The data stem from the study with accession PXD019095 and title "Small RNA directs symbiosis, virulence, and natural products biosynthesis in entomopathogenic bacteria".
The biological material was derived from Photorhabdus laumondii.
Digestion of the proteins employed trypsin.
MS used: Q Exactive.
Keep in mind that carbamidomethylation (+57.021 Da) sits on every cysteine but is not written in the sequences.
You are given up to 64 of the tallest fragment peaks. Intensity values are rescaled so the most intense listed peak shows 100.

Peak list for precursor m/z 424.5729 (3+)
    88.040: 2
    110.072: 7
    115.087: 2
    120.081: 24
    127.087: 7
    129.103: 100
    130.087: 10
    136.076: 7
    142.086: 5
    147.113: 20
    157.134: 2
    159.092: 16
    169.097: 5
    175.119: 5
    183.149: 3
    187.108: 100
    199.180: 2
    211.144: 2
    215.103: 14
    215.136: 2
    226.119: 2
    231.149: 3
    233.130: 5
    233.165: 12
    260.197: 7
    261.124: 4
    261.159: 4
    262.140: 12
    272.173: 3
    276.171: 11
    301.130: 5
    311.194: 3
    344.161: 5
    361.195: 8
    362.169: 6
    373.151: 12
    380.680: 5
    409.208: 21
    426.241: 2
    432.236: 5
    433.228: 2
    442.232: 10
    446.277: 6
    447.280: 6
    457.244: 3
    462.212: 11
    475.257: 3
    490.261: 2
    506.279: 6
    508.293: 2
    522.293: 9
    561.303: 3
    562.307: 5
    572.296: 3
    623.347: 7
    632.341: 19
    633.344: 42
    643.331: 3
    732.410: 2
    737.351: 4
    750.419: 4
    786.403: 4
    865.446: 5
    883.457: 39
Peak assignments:
imm D 88.04
imm F 120.08
y1-H2O 129.10
y1-NH3 130.09
imm Y 136.08
y1 147.11
a2 233.17
b2 261.16
y2 262.14
internal PYT-H2O 344.16
internal PYT 362.17
y3 409.21
y7-H2O 2+ 433.23
y7 2+ 442.23
internal PYTI 475.26
internal KPYT 490.26
y8 2+ 506.28
y4 522.29
b5-NH3 632.34
b6-H2O 732.41
internal PYTIFD 737.35
b6 750.42
y6 786.40
y7-H2O 865.45
y7 883.46
Potential peptides:
1. LFKPYTIFDK, probability 99%
Mods: none; Chemical formula: C64H94N12O15; Precursor mass error: +0.6 ppm; Matched intensity: 50%; Backbone bonds with an ion: 7 of 9; Source protein: Bifunctional UDP-sugar hydrolase/5'-nucleotidase (ushA, A0A6L9JNR9); Neutral mass: 1270.697 Da; Residues whose order the peaks leave open: L1-F2, Y5-T6